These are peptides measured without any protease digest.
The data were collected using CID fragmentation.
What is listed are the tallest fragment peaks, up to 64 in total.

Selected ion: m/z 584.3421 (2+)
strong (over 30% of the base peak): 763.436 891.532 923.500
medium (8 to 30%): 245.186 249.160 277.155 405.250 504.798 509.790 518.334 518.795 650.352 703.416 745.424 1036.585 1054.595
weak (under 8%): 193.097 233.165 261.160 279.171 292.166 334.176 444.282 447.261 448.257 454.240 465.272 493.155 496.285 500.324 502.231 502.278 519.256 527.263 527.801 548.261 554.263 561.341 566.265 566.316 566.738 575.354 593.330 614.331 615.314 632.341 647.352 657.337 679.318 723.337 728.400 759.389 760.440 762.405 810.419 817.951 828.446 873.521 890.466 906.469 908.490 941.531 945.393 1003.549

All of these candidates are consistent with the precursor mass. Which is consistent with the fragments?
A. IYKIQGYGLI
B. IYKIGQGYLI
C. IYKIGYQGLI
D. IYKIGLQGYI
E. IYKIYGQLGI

The peptide is IYKIGQGYLI (B). b and y ions matched to peaks: 14 for A, 17 for B, 14 for C, 13 for D and 10 for E.

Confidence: near certain, 99%
Ion assignments:
m/z 245.186: y2
m/z 465.272: y4
m/z 593.330: y5
m/z 650.352: y6
m/z 763.436: y7
m/z 891.532: y8
m/z 1054.595: y9
m/z 527.801: y9 2+
m/z 277.155: b2
m/z 405.250: b3
m/z 518.334: b4
m/z 575.354: b5
m/z 703.416: b6
m/z 760.440: b7
m/z 923.500: b8
m/z 1036.585: b9
m/z 518.795: b9 2+
m/z 447.261: y4-H2O
m/z 500.324: b4-H2O
m/z 906.469: b8-NH3
m/z 509.790: b9-H2O 2+
m/z 249.160: a2
m/z 292.166: int(YK)
m/z 334.176: int(GYL)